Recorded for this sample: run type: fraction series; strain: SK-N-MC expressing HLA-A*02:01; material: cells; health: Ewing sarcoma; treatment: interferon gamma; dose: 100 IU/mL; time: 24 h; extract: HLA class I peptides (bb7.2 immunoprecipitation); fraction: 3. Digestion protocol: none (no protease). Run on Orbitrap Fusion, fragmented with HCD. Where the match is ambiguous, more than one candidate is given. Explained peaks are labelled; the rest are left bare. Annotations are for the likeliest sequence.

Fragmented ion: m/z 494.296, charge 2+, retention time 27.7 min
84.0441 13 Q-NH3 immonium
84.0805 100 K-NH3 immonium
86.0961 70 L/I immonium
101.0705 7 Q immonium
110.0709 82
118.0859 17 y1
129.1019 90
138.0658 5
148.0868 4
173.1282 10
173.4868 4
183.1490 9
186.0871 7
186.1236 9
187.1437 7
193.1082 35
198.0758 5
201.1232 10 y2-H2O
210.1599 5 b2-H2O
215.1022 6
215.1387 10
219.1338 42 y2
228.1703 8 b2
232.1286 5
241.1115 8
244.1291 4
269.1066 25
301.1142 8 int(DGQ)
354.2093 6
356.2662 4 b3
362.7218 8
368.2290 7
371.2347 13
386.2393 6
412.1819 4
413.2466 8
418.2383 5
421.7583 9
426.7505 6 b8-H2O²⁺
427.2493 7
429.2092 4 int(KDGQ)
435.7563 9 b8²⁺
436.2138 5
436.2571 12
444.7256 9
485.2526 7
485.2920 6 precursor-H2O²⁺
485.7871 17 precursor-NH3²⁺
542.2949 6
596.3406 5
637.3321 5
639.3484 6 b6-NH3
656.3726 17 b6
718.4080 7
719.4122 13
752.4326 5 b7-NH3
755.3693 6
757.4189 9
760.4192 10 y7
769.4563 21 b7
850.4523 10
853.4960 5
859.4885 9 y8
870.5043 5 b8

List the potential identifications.
1. KVKDGQLTV (0.99)

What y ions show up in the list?
y1, y2, y7 and y8.

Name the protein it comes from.
Large subunit GTPase 1 homolog (LSG1, Q9H089), residues 381 to 389.

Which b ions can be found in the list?
b2, b3, b6, b7 and b8.

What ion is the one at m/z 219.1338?
For m/z 219.1338, the assignment is y2: the last 2 residues (TV), charge 1+.